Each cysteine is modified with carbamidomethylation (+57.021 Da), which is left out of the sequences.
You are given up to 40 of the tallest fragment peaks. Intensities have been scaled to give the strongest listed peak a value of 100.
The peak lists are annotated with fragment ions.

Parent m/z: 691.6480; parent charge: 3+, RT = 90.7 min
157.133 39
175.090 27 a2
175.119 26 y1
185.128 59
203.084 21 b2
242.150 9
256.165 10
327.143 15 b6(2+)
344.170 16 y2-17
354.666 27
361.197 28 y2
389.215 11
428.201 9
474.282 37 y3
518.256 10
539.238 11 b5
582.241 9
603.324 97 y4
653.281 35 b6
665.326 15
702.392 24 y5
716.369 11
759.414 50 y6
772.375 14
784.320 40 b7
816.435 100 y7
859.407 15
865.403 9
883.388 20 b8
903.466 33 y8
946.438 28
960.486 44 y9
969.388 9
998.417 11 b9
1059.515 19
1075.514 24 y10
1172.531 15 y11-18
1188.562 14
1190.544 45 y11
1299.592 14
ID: MAAQHNMVDDGSGGVEIWR (prob. 99%)
Mods: none; Calculated mass: 2071.9204 Da; Mass error: +0.9 ppm; Share of listed intensity explained: 68%; Cleavages seen: 15 of 18; Protein match: Scinderin (Scin, Q60604); Protein positions: 384-402; Species: Mus musculus; Order not fixed by the main ion series: M1-A2, A3-H5

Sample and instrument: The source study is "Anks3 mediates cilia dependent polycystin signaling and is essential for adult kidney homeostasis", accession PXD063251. The sample is from Mus musculus. Recorded for this sample: strain: Pkd1 flox/flox; Pax8rtTA; TetOCre; material: primary kidney cell culture; extract: anti-Anks3 immunoprecipitate, 75 kDa gel band. The digestion used trypsin. Spectrometer: Q Exactive Plus.